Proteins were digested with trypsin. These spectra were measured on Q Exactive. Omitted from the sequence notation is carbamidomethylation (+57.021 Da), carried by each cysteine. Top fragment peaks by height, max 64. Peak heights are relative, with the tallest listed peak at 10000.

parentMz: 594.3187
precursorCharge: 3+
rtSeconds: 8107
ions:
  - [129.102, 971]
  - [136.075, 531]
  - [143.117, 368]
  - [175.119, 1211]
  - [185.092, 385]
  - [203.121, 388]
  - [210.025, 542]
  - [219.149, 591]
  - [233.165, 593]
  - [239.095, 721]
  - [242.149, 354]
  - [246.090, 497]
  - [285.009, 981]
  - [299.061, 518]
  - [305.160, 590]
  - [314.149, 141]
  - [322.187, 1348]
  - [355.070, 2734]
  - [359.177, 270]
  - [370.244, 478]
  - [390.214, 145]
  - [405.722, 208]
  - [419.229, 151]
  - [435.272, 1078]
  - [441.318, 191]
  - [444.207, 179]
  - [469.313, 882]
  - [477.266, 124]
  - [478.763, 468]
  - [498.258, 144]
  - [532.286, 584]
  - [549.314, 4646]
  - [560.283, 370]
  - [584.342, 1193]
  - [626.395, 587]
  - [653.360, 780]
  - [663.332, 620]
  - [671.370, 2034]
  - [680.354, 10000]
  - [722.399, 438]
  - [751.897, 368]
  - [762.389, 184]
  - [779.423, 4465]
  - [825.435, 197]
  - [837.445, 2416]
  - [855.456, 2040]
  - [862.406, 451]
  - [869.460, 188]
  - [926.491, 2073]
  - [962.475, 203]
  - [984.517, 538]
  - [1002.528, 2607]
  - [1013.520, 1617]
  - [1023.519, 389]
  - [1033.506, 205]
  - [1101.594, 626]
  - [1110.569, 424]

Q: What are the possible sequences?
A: KVAAVDSPSFVMNLFR [99%]

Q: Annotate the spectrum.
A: y1 175.119, y2 322.187, y3 435.272, y4 549.314, y5 680.354, y6 779.423, y6++ 390.214, y7 926.491, y8 1013.520, y9 1110.569, b4 370.244, b5 469.313, b6 584.342, b7 671.370, b9 855.456, b10 1002.528, b11 1101.594, y2-NH3 305.160, y4-NH3 532.286, y5-NH3 663.332, y6-NH3 762.389, y8-H2O++ 498.258, b7-H2O 653.360, b9-H2O 837.445, b9-H2O++ 419.229, b10-H2O 984.517, a5 441.318, internal SP 185.092, internal VAA 242.149, internal MN 246.090, internal MNL 359.177

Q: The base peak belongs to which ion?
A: m/z 680.354: y5, the last 5 residues (MNLFR), charge 1+.

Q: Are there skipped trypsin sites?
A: No cut occurred after K1, so the count is 1.